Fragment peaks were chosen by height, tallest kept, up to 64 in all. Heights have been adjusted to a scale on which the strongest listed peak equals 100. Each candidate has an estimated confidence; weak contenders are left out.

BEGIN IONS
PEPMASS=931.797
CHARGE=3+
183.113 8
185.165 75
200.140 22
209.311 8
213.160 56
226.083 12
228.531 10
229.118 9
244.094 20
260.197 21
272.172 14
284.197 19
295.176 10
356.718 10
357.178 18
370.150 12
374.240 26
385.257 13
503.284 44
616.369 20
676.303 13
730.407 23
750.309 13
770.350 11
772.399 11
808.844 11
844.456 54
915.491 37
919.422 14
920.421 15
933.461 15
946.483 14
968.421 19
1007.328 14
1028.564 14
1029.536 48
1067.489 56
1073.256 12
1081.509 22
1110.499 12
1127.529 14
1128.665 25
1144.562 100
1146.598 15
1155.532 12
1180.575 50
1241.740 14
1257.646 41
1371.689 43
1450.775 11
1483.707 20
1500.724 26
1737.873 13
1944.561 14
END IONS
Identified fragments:
y2 +LK 260.197
y3 +N 374.240
y4 +E 503.284
y5 +I 616.369
y6 +N 730.407
y7 +N 844.456
y8 +A 915.491
y9 +N 1029.536
y10 +D 1144.562
y11 +L 1257.646
y12 +N 1371.689
y13 +E 1500.724
b2 +LV 213.160
b3 +A 284.197
b9 1067.489
b10 +L 1180.575
y10-NH3 1127.529
y13-NH3 1483.707
b8-NH3 919.422
a2 185.165
int(EN-H2O) 226.083
int(LD) 229.118
int(EN) 244.094
int(IEN) 357.178
b8-NH3 isotope 920.421
Peptide candidates:
1. LVAFDNFEMLIENLDNANNIENLK (confident)
Mods: none | Elemental formula: C123H193N31O41S | Calculated mass: 2792.3691 Da | Explained intensity: 69% | Bonds covered: 16 of 23 | Species: Saccharomyces cerevisiae | Order taken from the database: L1-V2, F4-M9, L23-K24

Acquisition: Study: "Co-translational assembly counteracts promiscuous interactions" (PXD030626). The sample was sourced from Saccharomyces cerevisiae. Strep-Tactin affinity pull-down eluates reduced (TCEP), alkylated (IAA), S-trap tryptic digestion, OASIS desalting; nano-LC C18 (50 cm) 90 min gradient, data-dependent HCD on Orbitrap Fusion Lumos. Sample conditions: material: affinity pull-down eluate. Cleaved with trypsin. Instrument = Orbitrap Fusion Lumos. The peak lists were processed by MaxQuant, which moves fragments of known charge to their 1+ m/z.